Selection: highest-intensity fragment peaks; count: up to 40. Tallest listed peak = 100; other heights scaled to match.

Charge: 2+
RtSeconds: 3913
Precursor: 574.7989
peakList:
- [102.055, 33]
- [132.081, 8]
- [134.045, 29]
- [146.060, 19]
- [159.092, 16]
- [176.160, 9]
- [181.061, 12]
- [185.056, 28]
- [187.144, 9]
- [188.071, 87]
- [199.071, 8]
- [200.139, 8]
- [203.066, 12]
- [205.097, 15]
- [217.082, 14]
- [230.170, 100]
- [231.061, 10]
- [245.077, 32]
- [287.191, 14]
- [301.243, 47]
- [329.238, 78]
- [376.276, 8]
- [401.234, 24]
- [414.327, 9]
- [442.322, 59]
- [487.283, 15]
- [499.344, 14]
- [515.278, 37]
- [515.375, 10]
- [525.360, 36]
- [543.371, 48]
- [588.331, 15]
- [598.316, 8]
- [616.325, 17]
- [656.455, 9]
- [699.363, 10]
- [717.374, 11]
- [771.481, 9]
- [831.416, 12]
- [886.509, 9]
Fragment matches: {"230.170": "cleaved tag", "329.238": "b1", "442.322": "b2", "543.371": "b3", "301.243": "a1", "525.360": "b3-H2O", "102.055": "immonium E", "245.077": "y2-H2O", "134.045": "y1", "515.375": "a3", "414.327": "a2", "886.509": "b6", "771.481": "b5", "656.455": "b4"}
Plausible peptides:
1. [+229.1629]-VLTLDDED - 99%
Molecular formula: C46[13C]4H82N9[15N]O20 | Monoisotopic mass: 1147.5811 Da | Error: +1.8 ppm | Matched intensity: 54% | From protein: Probable lysine-specific demethylase 4A (Kdm4A, Q9V333) | Observed mass: 1147.583 Da | Residues the ladder does not order: none

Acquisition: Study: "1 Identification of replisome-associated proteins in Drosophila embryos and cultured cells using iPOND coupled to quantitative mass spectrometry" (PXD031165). Taxonomy: Drosophila melanogaster. Conditions of this sample: material: whole embryos; time: 3-5 h after egg laying (post-MZT); extract: iPOND streptavidin pull-down of EdU-labelled nascent chromatin; multiplexed conditions: EdU pulse and thymidine chase replicates. Proteolysis was carried out with trypsin. The fragments were produced by HCD.